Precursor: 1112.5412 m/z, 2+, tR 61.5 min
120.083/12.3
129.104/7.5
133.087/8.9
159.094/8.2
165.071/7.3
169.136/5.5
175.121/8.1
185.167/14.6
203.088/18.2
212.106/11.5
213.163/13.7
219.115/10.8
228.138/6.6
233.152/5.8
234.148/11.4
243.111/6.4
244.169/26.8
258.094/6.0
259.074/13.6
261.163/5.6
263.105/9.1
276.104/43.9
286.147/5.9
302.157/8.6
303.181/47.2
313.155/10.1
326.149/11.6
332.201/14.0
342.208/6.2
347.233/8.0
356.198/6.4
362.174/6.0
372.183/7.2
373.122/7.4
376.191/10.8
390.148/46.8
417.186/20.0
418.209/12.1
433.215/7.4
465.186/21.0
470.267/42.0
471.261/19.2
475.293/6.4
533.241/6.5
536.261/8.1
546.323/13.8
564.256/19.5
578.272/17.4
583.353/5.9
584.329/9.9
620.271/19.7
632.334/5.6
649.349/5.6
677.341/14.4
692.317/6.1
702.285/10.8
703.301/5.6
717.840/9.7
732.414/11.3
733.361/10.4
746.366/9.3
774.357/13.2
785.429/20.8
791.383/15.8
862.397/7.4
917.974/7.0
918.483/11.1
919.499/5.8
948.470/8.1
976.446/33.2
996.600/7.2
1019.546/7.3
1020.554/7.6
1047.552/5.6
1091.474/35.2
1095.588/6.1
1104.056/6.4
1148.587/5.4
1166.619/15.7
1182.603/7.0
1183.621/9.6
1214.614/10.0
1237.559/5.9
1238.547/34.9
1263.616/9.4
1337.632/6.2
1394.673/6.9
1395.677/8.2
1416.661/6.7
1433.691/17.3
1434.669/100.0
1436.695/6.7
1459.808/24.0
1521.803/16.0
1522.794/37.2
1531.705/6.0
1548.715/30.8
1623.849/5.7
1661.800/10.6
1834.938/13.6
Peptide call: MAVDFLNPVFNNELSDDQR
Certainty: confident
Alternative assignments: none found
Molecular formula: C96H146N26O33S; Precursor mass error: +18.5 ppm; Explained intensity: 24%; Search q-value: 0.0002; From protein: Glucose-6-phosphate isomerase (pgi, A0A9Q3XVR7); Residues: 90-108; Organism: Leuconostoc gasicomitatum; Neutral mass: 2223.068 Da; Stretches of unproven order: M1-A2, P8-V9, F10-N11
Annotated peaks: immonium F at 120.08 | y1 at 175.12 | b2 at 203.09 | b3 at 302.16 | y2 at 303.18 | VDF internal at 362.17 | DFL internal at 376.19 | b4 at 417.19 | y3 at 418.21 | AVDF internal at 433.22 | y4 at 533.24 | a5 at 536.26 | b5 at 564.26 | y5 at 620.27 | a6 at 649.35 | b6 at 677.34 | y6 at 733.36 | b7 at 791.38 | y7 at 862.40 | y8 at 976.45 | y10 at 1237.56 | y12-NH3 at 1416.66 | y12 at 1433.69

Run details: Digestion enzyme: trypsin. Mass spectrometer Q Exactive HF-X, fragmentation HCD.